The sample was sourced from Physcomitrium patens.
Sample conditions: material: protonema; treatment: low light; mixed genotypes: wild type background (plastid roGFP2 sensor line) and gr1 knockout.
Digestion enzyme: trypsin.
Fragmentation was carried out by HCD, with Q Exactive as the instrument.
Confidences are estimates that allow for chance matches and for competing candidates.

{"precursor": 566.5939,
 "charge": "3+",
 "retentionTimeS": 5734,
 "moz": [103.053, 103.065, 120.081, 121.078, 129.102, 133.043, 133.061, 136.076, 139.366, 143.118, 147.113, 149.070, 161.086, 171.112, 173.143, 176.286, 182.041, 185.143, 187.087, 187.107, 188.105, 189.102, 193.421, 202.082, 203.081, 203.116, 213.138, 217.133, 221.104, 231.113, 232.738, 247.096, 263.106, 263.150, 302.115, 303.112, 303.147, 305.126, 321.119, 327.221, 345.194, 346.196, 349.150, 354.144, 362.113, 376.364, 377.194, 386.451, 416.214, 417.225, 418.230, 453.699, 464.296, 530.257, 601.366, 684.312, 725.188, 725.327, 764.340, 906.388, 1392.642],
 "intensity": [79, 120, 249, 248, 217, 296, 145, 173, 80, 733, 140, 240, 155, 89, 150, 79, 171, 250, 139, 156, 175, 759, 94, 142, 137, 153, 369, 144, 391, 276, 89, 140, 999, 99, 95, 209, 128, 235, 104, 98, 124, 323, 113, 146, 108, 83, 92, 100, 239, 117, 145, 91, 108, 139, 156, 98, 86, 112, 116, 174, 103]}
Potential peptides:
1. GIC(cam)SNFLC(cam)DSKPGDK (prob. 90%)
PTMs: carbamidomethylation on C3 and carbamidomethylation on C8
Calculated mass: 1696.7549 Da
Matched intensity: 22%
Backbone bonds with an ion: 5 of 14
Protein match: Ferredoxin--NADP reductase, chloroplastic (LOC112272760, A0A2K1IXW5)
Residues: 203-217
Species: Physcomitrium patens
Observed mass: 1696.760 Da
Assigned peaks: 143.118 (a2); 133.043 (imm(C(cam))); 120.081 (imm(F)); 416.214 (y4); 129.102 (y1-H2O); 906.388 (y8); 147.113 (y1); 303.147 (a3); 764.340 (y13^2+); 684.312 (y12^2+); 453.699 (y8^2+); 171.112 (b2)